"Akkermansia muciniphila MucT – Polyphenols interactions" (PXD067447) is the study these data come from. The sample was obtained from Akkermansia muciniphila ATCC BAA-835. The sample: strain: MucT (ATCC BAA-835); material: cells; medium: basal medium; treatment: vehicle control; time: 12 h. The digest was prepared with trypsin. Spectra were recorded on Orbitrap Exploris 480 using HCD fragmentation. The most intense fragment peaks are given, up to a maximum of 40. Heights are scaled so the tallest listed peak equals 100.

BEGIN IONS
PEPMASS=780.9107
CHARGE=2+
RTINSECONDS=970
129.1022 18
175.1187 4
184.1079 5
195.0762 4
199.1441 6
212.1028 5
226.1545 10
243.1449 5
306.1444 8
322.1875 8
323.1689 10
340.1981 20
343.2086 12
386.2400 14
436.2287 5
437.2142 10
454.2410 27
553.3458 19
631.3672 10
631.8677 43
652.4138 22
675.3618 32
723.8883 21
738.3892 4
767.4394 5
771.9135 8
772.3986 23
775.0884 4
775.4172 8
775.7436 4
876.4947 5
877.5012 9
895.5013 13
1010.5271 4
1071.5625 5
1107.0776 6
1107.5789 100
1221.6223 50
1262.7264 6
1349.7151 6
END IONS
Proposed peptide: NPKNPDQDVPIPAR, 99%
PTMs: none
Theoretical neutral mass: 1559.8056 Da
Mass error: +0.8 ppm
Explained intensity: 73%
Bonds covered: 11 of 13
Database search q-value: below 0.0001
From protein: Histone family protein DNA-binding protein (Amuc_0281, B2UMR7)
Residues: 66-79
Precursor neutral mass: 1559.807 Da
Residues the ladder does not order: P10-I11, P12-A13
Fragment assignments:
  175.1187 y1
  343.2086 y3
  553.3458 y5
  652.4138 y6
  767.4394 y7
  895.5013 y8
  1010.5271 y9
  1107.5789 y10
  1221.6223 y11
  1349.7151 y12
  675.3618 y12^2+
  723.8883 y13^2+
  212.1028 b2
  340.1981 b3
  454.2410 b4
  195.0762 b2-17
  322.1875 b3-18
  323.1689 b3-17
  436.2287 b4-18
  437.2142 b4-17
  184.1079 a2
  772.3986 p-17^2+
  226.1545 int(PK)
  243.1449 int(KN)